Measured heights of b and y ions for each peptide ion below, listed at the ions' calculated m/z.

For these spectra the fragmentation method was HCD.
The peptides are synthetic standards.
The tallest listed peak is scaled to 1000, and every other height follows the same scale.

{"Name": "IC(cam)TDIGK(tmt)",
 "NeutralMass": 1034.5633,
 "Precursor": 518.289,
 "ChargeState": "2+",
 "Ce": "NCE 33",
 "m_z": [274.122, 375.170, 376.276, 433.297, 461.747, 490.197, 546.381, 661.408, 762.456, 922.487],
 "intensity": [380, 30, 120, 1000, 60, 160, 340, 320, 670, 40],
 "annotation": ["b_2", "b_3", "y_1", "y_2", "y_6 2+", "b_4", "y_3", "y_4", "y_5", "y_6"]}

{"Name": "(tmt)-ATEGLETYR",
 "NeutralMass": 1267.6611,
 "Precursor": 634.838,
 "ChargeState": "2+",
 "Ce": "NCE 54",
 "m_z": [175.119, 301.207, 338.182, 402.255, 439.230, 531.298, 568.273, 588.319, 701.403, 738.378, 830.446, 867.421],
 "intensity": [1000, 580, 180, 360, 160, 510, 30, 1000, 170, 80, 60, 10],
 "annotation": ["y_1", "b_1", "y_2", "b_2", "y_3", "b_3", "y_4", "b_4", "b_5", "y_6", "b_6", "y_7"]}

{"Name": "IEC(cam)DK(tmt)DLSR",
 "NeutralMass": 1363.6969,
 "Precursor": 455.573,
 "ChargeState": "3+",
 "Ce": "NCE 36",
 "m_z": [175.119, 243.134, 262.151, 375.235, 424.264, 481.777, 490.262, 561.792, 626.314],
 "intensity": [680, 130, 150, 470, 400, 220, 90, 900, 1000],
 "annotation": ["y_1", "b_2", "y_2", "y_3", "y_5 2+", "y_6 2+", "y_4", "y_7 2+", "y_8 2+"]}

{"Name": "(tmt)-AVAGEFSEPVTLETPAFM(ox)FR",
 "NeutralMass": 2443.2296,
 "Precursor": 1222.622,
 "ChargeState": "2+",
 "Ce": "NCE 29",
 "m_z": [175.119, 301.207, 322.187, 400.276, 471.313, 528.334, 657.377, 784.381, 804.445, 885.429, 891.477, 1014.471, 1020.520, 1117.573, 1127.555, 1216.641, 1228.603, 1317.689, 1424.724, 1430.773, 1553.767, 1559.815, 1640.799, 1660.863, 1787.867, 1973.931],
 "intensity": [95, 381, 48, 571, 428, 143, 524, 190, 333, 190, 238, 95, 1000, 48, 48, 190, 95, 95, 428, 95, 48, 190, 95, 143, 48, 48],
 "annotation": ["y_1", "b_1", "y_2", "b_2", "b_3", "b_4", "b_5", "y_6", "b_6", "y_7", "b_7", "y_8", "b_8", "b_9", "y_9", "b_10", "y_10", "b_11", "y_12", "b_12", "y_13", "b_13", "y_14", "b_14", "y_15", "y_17"]}